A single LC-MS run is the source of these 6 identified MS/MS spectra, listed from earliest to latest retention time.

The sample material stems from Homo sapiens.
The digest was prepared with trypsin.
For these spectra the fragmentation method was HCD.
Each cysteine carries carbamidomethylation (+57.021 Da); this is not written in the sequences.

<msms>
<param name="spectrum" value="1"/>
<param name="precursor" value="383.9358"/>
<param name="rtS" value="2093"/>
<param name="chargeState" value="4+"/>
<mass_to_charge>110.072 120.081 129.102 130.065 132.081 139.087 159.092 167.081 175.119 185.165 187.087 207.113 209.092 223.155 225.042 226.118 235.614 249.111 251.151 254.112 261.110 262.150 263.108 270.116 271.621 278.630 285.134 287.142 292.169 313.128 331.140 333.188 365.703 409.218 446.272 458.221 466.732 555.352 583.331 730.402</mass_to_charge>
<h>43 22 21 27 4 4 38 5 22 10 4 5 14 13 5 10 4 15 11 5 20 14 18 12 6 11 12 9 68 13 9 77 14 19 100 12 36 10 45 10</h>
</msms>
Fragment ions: 175.119 [y1], 262.150 [y2], 333.188 [y3], 446.272 [y4], 583.331 [y5], 292.169 [y5²⁺], 730.402 [y6], 365.703 [y6²⁺], 409.218 [y7²⁺], 466.732 [y8²⁺], 458.221 [y8-NH3²⁺], 226.118 [b2-NH3], 223.155 [internal HI-CO], 251.151 [internal HI], 285.134 [internal FH], 110.072 [immonium H], 120.081 [immonium F], 159.092 [immonium W]
Ranked matches: {"NKDGWN[+0.9840]SFHIASR": 0.98}
Explained intensity: 71%
Bond coverage: 8 of 12
Order not fixed by the main ion series: N1-W5

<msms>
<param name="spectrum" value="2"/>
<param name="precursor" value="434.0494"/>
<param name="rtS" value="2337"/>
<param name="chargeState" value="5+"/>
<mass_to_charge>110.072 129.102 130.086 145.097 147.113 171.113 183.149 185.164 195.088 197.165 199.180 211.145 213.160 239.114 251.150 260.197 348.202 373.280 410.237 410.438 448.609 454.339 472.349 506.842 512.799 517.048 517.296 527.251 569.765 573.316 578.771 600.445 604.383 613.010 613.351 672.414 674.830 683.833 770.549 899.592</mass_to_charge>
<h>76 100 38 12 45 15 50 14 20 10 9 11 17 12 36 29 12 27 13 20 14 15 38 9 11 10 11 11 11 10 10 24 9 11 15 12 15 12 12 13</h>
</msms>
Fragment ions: 147.113 [y1], 260.197 [y2], 373.280 [y3], 472.349 [y4], 600.445 [y5], 770.549 [y7], 899.592 [y8], 506.842 [y9²⁺], 672.414 [y12²⁺], 448.609 [y12³⁺], 129.102 [y1-H2O], 130.086 [y1-NH3], 454.339 [y4-H2O], 171.113 [a2], 183.149 [internal PL-CO], 185.164 [internal VL-CO], 195.088 [internal HG], 211.145 [internal PL], 213.160 [internal VL], 239.114 [internal HT], 251.150 [internal LH], 348.202 [internal PLH], 110.072 [immonium H]
Ranked matches: {"TPLHTAAMHGHLEAVKVLLK": 0.90}
Explained intensity: 76%
Bond coverage: 9 of 19
Order not fixed by the main ion series: T1-M8, H9-H11, A14-V15

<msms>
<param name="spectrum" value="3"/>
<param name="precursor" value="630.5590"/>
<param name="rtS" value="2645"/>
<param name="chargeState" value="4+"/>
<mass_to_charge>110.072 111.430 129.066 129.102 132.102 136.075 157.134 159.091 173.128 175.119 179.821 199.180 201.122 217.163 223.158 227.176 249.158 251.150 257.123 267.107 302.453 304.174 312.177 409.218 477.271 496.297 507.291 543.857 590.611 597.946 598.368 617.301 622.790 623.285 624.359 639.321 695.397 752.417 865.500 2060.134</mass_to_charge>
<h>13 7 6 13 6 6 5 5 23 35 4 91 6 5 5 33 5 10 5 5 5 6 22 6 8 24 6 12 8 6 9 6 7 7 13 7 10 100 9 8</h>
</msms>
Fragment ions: 175.119 [y1], 312.177 [y2], 496.297 [y4], 624.359 [y5], 695.397 [y6], 752.417 [y7], 865.500 [y8], 304.174 [y5-NH3²⁺], 129.102 [a1], 129.066 [internal GA], 173.128 [internal LS-CO], 199.180 [internal LL-CO], 201.122 [internal LS], 227.176 [internal LL], 251.150 [internal LH], 257.123 [internal GAQ], 267.107 [internal EH], 110.072 [immonium H]
Ranked matches: {"[+43.0058]-LLLDEHGACLSAEDSLGAQALHR": 0.90}
Explained intensity: 74%
Bond coverage: 7 of 22
Order not fixed by the main ion series: L1-S15, A20-L21

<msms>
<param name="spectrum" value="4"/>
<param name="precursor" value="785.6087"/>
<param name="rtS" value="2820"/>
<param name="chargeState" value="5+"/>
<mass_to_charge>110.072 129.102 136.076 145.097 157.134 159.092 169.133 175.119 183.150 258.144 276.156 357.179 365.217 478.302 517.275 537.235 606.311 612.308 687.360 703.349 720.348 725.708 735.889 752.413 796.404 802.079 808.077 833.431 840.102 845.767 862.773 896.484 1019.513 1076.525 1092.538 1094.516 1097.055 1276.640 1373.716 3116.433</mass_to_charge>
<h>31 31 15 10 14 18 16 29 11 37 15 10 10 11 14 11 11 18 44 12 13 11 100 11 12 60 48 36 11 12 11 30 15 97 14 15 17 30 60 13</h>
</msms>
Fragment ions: 276.156 [y2], 606.311 [y5], 720.348 [y6], 833.431 [y7], 1019.513 [y9], 1076.525 [y10], 1276.640 [y12], 896.484 [b9], 517.275 [b10²⁺], 129.102 [y1-H2O], 258.144 [y2-H2O], 145.097 [a2], 357.179 [internal LGAD], 110.072 [immonium H], 136.076 [immonium Y]
Ranked matches: {"ATSTHLTALHYAAKEGHTSTIQTLLSLGADINSKDEK via the M+1 peak": 0.90}
Explained intensity: 40%
Bond coverage: 9 of 36
Order not fixed by the main ion series: A1-L9, Y11-L25, S26-L27, A29-D30, S33-D35, E36-K37

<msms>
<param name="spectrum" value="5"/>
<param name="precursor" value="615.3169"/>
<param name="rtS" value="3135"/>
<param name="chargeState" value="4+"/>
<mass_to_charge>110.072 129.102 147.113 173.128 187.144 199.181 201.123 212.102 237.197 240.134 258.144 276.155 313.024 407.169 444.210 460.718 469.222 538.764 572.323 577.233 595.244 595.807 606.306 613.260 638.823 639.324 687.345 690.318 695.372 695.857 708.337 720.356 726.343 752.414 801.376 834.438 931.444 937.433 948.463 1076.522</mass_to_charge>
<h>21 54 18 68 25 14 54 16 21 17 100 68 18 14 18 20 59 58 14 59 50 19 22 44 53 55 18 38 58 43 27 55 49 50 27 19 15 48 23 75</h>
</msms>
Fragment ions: 147.113 [y1], 276.155 [y2], 606.306 [y5], 720.356 [y6], 948.463 [y8], 1076.522 [y10], 538.764 [y10²⁺], 638.823 [y12²⁺], 695.372 [y13²⁺], 613.260 [b6], 726.343 [b7], 129.102 [y1-H2O], 258.144 [y2-H2O], 931.444 [y8-NH3], 407.169 [b4-H2O], 595.244 [b6-H2O], 708.337 [b7-H2O], 937.433 [b9-H2O], 469.222 [b9-H2O²⁺], 173.128 [internal LS-CO], 201.123 [internal LS], 110.072 [immonium H], 639.324 [y12²⁺ 13C]
Ranked matches: {"EGHTSTIQTLLSLGADINSKDEK via the M+1 peak": 0.90}
Explained intensity: 71%
Bond coverage: 10 of 22
Order not fixed by the main ion series: E1-T6, Q8-L10, S12-L13, G14-A15, D16-I17, S19-D21

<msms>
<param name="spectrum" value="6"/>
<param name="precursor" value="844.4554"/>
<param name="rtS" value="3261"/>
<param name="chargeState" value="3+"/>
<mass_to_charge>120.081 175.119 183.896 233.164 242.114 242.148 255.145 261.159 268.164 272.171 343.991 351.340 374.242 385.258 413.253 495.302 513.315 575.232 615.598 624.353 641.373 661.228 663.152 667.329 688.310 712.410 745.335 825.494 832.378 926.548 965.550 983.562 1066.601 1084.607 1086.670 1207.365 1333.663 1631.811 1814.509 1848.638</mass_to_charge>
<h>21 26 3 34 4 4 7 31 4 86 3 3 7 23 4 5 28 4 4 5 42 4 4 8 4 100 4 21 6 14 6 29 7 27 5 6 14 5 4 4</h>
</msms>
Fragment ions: 175.119 [y1], 272.171 [y2], 385.258 [y3], 513.315 [y4], 641.373 [y5], 712.410 [y6], 825.494 [y7], 413.253 [y7²⁺], 926.548 [y8], 983.562 [y9], 1084.607 [y10], 261.159 [b2], 374.242 [b3], 1333.663 [b12], 667.329 [b12²⁺], 255.145 [y2-NH3], 495.302 [y4-H2O], 965.550 [y9-H2O], 1066.601 [y10-H2O], 233.164 [a2], 242.148 [internal LQ], 120.081 [immonium F]
Ranked matches: {"FLLQSGLKDSEDITGTLAQQLPR via the M+1 peak": 0.90}
Explained intensity: 88%
Bond coverage: 13 of 22
Order not fixed by the main ion series: F1-L2, Q4-D12